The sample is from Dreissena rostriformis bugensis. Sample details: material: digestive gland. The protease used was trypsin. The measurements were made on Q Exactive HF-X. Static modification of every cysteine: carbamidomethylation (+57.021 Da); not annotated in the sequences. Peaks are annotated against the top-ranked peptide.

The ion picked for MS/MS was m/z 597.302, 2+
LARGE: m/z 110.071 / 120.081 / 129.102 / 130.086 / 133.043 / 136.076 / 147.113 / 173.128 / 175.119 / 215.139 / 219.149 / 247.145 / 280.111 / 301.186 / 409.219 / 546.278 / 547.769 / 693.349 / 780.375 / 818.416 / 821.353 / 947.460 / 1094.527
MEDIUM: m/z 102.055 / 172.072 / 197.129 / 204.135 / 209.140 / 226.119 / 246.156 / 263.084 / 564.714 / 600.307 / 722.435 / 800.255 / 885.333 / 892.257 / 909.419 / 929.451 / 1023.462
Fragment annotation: y1+ at 147.113; y7+ at 818.416; y8+ at 947.460; y9+ at 1094.527; y9++ at 547.769; b2+ at 247.145; y1-H2O+ at 129.102; y1-NH3+ at 130.086; y8-H2O+ at 929.451; a2+ at 219.149; immonium E at 102.055; immonium F at 120.081
Candidate sequences:
1. VFEGERPMTK, probability 85%
PTMs: none | Explained intensity: 47% | Bond coverage: 4 of 9 | From protein: Uncharacterized protein (DPMN_156142, A0A9D4FP92) | Protein positions: 525-534 | Measured neutral mass: 1192.589 Da | Peptide ends: one end was not made by the enzyme | Residues the ladder does not order: G4-T9